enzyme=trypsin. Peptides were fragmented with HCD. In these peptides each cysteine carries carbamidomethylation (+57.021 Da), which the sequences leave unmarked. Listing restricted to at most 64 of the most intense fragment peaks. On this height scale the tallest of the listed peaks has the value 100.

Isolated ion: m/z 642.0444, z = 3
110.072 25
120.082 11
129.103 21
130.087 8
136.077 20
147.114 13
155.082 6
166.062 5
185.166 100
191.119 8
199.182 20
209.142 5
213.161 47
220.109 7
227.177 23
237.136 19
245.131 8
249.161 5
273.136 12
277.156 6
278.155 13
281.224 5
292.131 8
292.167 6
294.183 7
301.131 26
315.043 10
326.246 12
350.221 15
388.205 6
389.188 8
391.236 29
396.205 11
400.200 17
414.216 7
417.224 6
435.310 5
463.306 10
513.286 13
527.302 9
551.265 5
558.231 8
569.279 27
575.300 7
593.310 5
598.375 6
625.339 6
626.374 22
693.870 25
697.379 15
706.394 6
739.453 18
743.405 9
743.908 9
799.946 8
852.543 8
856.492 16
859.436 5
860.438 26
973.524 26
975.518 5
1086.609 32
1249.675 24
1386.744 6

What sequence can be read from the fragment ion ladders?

With a charge of 3+, the precursor at m/z 642.0444 amounts to 1923.111 Da as a neutral molecule.

The y ladder begins at 19.018 (water plus a proton) and is read from the C-terminus:
y1 147.114: +128.096 = K
y2 278.155: +131.041 = M
y4 569.279: +291.124 = perhaps Q + Y (order unknown)
y5 697.379: +128.100 = K
y6 860.438: +163.059 = Y
y7 973.524: +113.086 = L/I
y8 1086.609: +113.085 = L/I
y9 1249.675: +163.066 = Y
y10 1386.744: +137.069 = H
Gap between the last y ion and the whole peptide (MH+): 537.37 = a stretch that the mass alone does not identify

Series: b; read from: N-terminus; start: a proton (1.007):
b2 213.161: +212.154 = perhaps L/I + V (order unknown)
b3 326.246: +113.085 = L/I

The complement of y 1386.744 lies 212.14 from b 326.246: perhaps L/I + V (order unknown)

Together the steps give [212.154]L[212.14]HYLLYK[291.124]MK, with each open stretch written as its mass. L = Leu or Ile.

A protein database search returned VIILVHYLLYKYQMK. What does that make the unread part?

212.154: VI, 212.152 by calculation
212.14: LV, 212.152 by calculation
291.124: YQ, 291.122 by calculation
Its calculated mass is 1923.106 Da, and the precursor gives 1923.111.

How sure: confident
Peak annotations: 110.072 [immonium H], 129.103 [y1-H2O], 130.087 [y1-NH3], 136.077 [immonium Y], 147.114 [y1], 185.166 [a2], 199.182 [internal II-CO], 209.142 [internal VH-CO], 213.161 [b2], 227.177 [internal II], 237.136 [internal VH], 249.161 [internal YL-CO], 273.136 [internal HY-CO], 277.156 [internal YL], 278.155 [y2], 292.131 [internal YQ], 292.167 [internal YK], 301.131 [internal HY], 326.246 [b3], 350.221 [internal LVH], 388.205 [y3-H2O], 389.188 [y3-NH3], 400.200 [internal VHY], 414.216 [internal HYL], 463.306 [internal ILVH], 513.286 [internal LVHY], 527.302 [internal HYLL], 551.265 [y4-H2O], 569.279 [y4], 625.339 [y9^2], 693.870 [y10^2], 697.379 [y5], 743.405 [y11^2], 743.908 [y11^2 isotope], 799.946 [y12^2], 856.492 [y13^2], 860.438 [y6], 973.524 [y7], 1086.609 [y8], 1249.675 [y9], 1386.744 [y10]